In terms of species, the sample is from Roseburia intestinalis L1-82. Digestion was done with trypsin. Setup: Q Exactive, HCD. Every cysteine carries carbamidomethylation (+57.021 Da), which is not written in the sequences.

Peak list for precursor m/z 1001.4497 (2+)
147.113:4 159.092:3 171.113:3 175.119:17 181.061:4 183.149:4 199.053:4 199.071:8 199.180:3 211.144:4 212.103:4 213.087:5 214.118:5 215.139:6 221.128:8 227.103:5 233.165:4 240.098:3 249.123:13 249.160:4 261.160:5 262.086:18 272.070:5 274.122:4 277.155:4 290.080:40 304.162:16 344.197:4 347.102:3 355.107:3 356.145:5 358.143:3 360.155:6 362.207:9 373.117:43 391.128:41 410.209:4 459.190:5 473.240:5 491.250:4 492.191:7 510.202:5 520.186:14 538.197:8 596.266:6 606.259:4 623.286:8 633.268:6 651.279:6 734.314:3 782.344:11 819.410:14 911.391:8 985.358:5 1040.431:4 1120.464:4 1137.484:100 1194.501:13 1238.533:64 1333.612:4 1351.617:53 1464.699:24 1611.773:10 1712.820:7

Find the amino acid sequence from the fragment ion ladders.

Since the precursor at m/z 1001.4497 has charge 2+, its neutral mass is 2000.885 Da.

The y ions, taken from the C-terminus, build up from water plus a proton (19.018):
y1 175.119: +156.101 = R
y2 304.162: +129.043 = E
y4 596.266: +292.104 = possibly E + Y (order not shown)
y5 782.344: +186.078 = W
y6 911.391: +129.047 = E
y7 1040.431: +129.040 = E
y8 1137.484: +97.053 = P
y9 1238.533: +101.049 = T
y10 1351.617: +113.084 = L/I
y11 1464.699: +113.082 = L/I
y12 1611.773: +147.074 = F
y13 1712.820: +101.047 = T
From the last y ion up to MH+: 289.07 = possibly C(+57.02) + E (order not shown)

Reading from the N-terminal end, the b series starts at a proton (1.007):
b2 290.080: +289.073 = possibly C(+57.02) + E (order not shown)
b3 391.128: +101.048 = T
b4 538.197: +147.069 = F
b5 651.279: +113.082 = L/I

Putting the steps together: (289.073 Da)TFLLTPEEW(292.104 Da)ER. This is not a full sequence. Any L could be I.

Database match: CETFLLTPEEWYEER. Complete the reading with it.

Gap 289.073 -> C[Carbamidomethyl]E (289.073)
Gap 292.104 -> YE (292.106)
Whole peptide: calculated 2000.883 Da, measured 2000.885.

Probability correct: 99%
Peak labels: 1137.484 -> y8; 1238.533 -> y9; 1351.617 -> y10; 373.117 -> b3-H2O; 391.128 -> b3; 290.080 -> b2; 1464.699 -> y11; 262.086 -> a2; 175.119 -> y1; 304.162 -> y2; 520.186 -> b4-H2O; 249.123 -> int TF; 782.344 -> y5; 1611.773 -> y12; 362.207 -> int TFL; 623.286 -> a5; 538.197 -> b4; 911.391 -> y6; 221.128 -> int TF-CO; 1712.820 -> y13; 215.139 -> int LT; 633.268 -> b5-H2O; 651.279 -> b5; 596.266 -> y4; 261.160 -> int FL; 356.145 -> int PEE; 510.202 -> a4; 272.070 -> b2-H2O; 227.103 -> int PE; 233.165 -> int FL-CO; 1333.612 -> y10-H2O; 344.197 -> int TFL-H2O; 1040.431 -> y7; 491.250 -> int ETFL; 1120.464 -> y8-NH3; 159.092 -> immonium W